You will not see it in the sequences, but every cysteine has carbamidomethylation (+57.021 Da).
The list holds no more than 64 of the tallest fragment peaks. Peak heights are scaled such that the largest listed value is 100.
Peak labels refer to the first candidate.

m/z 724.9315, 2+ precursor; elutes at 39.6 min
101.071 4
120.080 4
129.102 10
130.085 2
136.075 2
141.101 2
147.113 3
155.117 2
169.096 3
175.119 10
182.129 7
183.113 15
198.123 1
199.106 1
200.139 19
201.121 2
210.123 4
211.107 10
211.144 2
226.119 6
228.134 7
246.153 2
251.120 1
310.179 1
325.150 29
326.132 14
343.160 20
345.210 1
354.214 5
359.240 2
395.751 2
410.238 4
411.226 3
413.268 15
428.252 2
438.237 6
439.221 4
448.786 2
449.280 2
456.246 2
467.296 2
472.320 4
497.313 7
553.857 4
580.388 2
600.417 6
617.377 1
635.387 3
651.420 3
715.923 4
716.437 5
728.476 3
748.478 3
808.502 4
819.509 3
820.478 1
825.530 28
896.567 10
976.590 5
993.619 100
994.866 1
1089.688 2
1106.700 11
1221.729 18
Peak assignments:
- 175.119: y1
- 246.153: y2
- 359.240: y3
- 472.320: y4
- 600.417: y5
- 728.476: y6
- 825.530: y7
- 413.268: y7++
- 896.567: y8
- 448.786: y8++
- 993.619: y9
- 497.313: y9++
- 1106.700: y10
- 553.857: y10++
- 1221.729: y11
- 228.134: b2
- 343.160: b3
- 456.246: b4
- 808.502: y7-NH3
- 976.590: y9-NH3
- 210.123: b2-H2O
- 211.107: b2-NH3
- 325.150: b3-H2O
- 326.132: b3-NH3
- 438.237: b4-H2O
- 439.221: b4-NH3
- 101.071: a1
- 200.139: a2
- 428.252: a4
- 715.923: p-H2O++
- 141.101: int. PA-CO
- 169.096: int. PA
- 198.123: int. PQ-CO
- 211.144: int. LP
- 226.119: int. PQ
- 354.214: int. PQK
- 467.296: int. PQKL
- 635.387: int. PAPQKL
- 651.420: int. PQKLLA
Putative IDs:
#1 QVDLPAPQKLLAR: confident, 99%
Formula: C65H113N19O18; Error: -1.8 ppm; Explained intensity: 82%

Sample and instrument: Recorded for this sample: run type: standard. Frag. method: HCD. Source: synthetic peptides.